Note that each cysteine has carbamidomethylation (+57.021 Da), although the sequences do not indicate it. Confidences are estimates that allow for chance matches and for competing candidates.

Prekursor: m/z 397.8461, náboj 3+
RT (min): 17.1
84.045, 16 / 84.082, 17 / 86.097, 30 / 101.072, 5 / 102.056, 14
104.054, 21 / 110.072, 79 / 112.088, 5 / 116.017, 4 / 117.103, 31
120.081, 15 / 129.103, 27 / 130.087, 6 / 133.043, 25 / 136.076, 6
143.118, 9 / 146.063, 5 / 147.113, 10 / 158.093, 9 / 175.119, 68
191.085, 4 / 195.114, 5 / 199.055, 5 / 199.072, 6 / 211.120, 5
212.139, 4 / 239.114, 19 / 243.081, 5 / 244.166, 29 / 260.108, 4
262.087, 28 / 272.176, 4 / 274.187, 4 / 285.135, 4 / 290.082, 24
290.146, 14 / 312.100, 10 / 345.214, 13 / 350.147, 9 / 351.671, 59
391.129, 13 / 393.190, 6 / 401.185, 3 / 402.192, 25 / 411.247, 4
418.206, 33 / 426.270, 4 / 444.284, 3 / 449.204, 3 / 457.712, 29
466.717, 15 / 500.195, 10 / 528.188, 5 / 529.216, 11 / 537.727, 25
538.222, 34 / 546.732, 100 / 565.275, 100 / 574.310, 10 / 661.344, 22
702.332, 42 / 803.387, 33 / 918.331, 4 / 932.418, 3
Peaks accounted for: 175.12 y1, 290.15 y2, 418.21 y3, 565.28 y4, 702.33 y5, 351.67 y5++, 803.39 y6, 402.19 y6++, 932.42 y7, 466.72 y7++, 546.73 y8++, 260.11 b2, 158.09 y1-NH3, 393.19 y6-H2O++, 457.71 y7-H2O++, 537.73 y8-H2O++, 538.22 y8-NH3++, 211.12 internal TH-CO, 239.11 internal TH, 262.09 internal CE-CO, 285.14 internal HF, 290.08 internal CE, 391.13 internal CET, 528.19 internal CETH, 84.05 Imm-E-H2O, 101.07 Imm-Q, 102.06 Imm-E, 110.07 Imm-H, 112.09 Imm-R-NH3, 120.08 Imm-F, 133.04 Imm-C(cam)
Suggested sequence: VCETHFQDR
Certainty: very high, 99%
Share of listed intensity explained: 72%
Cleavages seen: 8 of 8
Observed mass: 1190.516 Da
Residues whose order the peaks leave open: none

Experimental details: Sample origin: Homo sapiens. Recorded for this sample: treatment: SP1 motif DNA; method: label-free; reduction/alkylation: DTT and iodoacetamide. The digesting enzyme was trypsin. Fragment ions were generated by HCD.